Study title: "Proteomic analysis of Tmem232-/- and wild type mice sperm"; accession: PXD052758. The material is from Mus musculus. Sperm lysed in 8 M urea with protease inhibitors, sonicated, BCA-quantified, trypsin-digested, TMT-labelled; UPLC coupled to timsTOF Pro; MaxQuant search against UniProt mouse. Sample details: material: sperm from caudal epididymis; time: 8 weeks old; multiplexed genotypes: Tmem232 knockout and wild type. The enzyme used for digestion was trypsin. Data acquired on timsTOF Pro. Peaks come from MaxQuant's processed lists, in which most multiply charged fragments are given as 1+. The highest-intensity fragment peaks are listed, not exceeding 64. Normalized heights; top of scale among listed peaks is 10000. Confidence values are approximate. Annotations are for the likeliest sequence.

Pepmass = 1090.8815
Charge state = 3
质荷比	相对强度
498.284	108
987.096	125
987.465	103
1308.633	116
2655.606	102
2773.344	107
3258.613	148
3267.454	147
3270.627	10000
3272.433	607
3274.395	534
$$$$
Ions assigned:
2773.344,y27+
498.284,b5+
3270.627,precursor+
Sequence: TPVVTGTGPNFSLGELQGHLAYDLNPASAGMR - 0.55